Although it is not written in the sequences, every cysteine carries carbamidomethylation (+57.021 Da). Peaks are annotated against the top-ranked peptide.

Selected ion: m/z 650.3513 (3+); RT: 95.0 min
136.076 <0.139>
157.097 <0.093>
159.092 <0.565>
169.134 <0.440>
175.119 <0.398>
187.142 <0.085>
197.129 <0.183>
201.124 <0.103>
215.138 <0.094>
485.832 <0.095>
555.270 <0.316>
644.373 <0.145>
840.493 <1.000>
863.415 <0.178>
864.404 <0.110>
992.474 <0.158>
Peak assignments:
* 175.119 = y1 +R
* 644.373 = y6
* 840.493 = y8 +PV
* 555.270 = b4
* 992.474 = b8-H2O
* 169.134 = VP-CO internal
* 197.129 = VP internal
* 201.124 = TV internal
* 159.092 = Imm-W
Best candidate: WRPDPAWTVPVLAGLDR
Conf.: 0.90
Modifications: none; Precursor error: +0.1 ppm; Bond coverage: 4 of 16; Measured neutral mass: 1948.032 Da; Residues the ladder does not order: W1-D4, P5-V9, P10-V11, L12-D16

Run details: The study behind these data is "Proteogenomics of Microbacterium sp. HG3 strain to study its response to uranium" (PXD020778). Species: Microbacterium sp. Experimental condition: strain: HG3. Peptides were produced with trypsin as the protease. Note that the instrument was Q Exactive HF.